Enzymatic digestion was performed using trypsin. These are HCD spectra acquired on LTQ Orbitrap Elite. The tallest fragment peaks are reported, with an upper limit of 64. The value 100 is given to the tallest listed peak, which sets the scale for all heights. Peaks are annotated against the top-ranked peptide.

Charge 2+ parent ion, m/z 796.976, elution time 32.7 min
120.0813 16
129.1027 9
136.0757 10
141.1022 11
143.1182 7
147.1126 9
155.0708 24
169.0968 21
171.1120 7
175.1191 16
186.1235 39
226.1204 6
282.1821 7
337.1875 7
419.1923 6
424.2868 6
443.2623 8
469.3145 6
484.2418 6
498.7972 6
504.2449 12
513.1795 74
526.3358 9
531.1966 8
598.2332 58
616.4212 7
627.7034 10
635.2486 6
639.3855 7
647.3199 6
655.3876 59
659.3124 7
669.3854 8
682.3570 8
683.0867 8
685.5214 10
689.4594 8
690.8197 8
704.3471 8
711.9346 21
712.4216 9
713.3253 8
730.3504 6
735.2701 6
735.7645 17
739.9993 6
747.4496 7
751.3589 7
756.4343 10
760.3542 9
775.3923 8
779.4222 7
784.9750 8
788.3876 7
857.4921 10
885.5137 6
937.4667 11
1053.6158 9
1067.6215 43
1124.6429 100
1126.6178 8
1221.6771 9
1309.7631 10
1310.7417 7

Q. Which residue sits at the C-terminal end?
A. Arginine (R).

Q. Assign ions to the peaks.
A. 175.1191 [y1 +R]; 655.3876 [y7]; 756.4343 [y8 +T]; 857.4921 [y9 +T]; 1067.6215 [y11 +PL]; 1124.6429 [y12 +G]; 1309.7631 [y13 +K[Carbamidomethyl]]; 711.9346 [y14(2+) +I]; 747.4496 [y15(2+) +A]; 171.1120 [b2 +VA]; 469.3145 [b4 +IK[Carbamidomethyl]]; 526.3358 [b5 +G]; 143.1182 [a2]

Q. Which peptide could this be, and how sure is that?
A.
#1 VAIK[Carbamidomethyl]GPLTTPVGGGIR (0.90)

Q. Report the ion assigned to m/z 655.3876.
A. m/z 655.3876 is y7: the last 7 residues (PVGGGIR), charge 1+.

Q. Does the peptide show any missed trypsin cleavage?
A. No missed cleavages.

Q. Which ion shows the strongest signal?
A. The ion y12 accounts for m/z 1124.6429: the last 12 residues (GPLTTPVGGGIR), charge 1+.